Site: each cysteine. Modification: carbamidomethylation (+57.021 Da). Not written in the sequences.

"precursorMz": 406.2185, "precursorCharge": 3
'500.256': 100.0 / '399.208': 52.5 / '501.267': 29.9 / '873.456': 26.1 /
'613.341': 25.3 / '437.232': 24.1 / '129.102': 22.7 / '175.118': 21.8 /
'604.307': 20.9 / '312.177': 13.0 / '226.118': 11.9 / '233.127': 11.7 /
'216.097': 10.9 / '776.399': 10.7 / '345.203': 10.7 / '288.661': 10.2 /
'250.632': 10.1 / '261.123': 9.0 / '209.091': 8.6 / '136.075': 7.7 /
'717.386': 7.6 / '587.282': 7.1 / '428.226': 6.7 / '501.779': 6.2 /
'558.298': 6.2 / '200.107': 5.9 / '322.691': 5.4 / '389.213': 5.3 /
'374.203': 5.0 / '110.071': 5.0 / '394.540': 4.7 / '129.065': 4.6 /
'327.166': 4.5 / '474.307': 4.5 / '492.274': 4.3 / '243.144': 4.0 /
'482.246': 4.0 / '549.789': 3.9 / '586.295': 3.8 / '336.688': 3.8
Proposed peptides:
#1 TNKPYLTSHR: very high
Molecular formula: C53H85N17O16
Monoisotopic mass: 1215.6360 Da
Precursor error: -1.9 ppm
Species: Homo sapiens
Precursor neutral mass: 1215.634 Da
Fragment matches: {"y1+ +R": 175.118, "y2+ +H": 312.177, "y3+ +S": 399.208, "y3++": 200.107, "y4+ +T": 500.256, "y4++": 250.632, "y5+ +L": 613.341, "y6+ +Y": 776.399, "y7+ +P": 873.456, "y7++": 437.232, "y9++ +NK": 558.298, "b2+ +TN": 216.097, "b5+ +KPY": 604.307, "b6+ +L": 717.386, "y4-H2O+": 482.246, "y7-H2O++": 428.226, "y8-H2O++": 492.274, "y9-NH3++": 549.789, "b3-NH3+": 327.166, "b5-H2O+": 586.295, "b5-NH3+": 587.282, "int PY-CO": 233.127, "int NK": 243.144, "int PY": 261.123, "int PYL": 374.203, "immonium H": 110.071, "immonium Y": 136.075}

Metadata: The sample material stems from Homo sapiens. Fragmentation mode: HCD.